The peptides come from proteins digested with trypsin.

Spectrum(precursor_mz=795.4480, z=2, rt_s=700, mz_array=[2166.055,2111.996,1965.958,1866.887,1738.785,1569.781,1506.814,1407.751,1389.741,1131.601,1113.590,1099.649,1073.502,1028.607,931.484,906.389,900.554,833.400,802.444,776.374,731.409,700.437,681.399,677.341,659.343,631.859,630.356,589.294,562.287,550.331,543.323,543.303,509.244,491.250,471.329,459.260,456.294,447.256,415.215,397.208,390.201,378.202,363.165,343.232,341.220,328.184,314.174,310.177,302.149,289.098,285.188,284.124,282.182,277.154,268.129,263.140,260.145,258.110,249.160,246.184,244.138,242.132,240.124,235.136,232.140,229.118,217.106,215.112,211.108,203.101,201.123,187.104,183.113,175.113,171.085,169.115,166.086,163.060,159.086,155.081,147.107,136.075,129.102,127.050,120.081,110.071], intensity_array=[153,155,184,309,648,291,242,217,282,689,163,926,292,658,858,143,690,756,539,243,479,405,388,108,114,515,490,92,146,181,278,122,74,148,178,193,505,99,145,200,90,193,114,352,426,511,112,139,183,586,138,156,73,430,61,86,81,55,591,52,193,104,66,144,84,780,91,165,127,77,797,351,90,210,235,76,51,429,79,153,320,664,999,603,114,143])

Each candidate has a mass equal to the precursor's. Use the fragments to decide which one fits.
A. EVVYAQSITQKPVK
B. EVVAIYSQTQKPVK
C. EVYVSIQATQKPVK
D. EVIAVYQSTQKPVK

Final answer: A, EVVYAQSITQKPVK. Matched b and y ion counts: 14 for A, 8 for B, 9 for C and 6 for D.

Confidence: very strong
Matched peaks: y1-18 at 129.102, imm Y at 136.075, a2 at 201.123, b2-18 at 211.108, b2 at 229.118, y2 at 246.184, b3-18 at 310.177, b3 at 328.184, y3 at 343.232, int YAQ at 363.165, y4 at 471.329, b4 at 491.250, y10^2 at 550.331, b5 at 562.287, y11^2 at 631.859, y12^2 at 681.399, y6 at 700.437, y8 at 900.554, y9 at 1028.607, y10 at 1099.649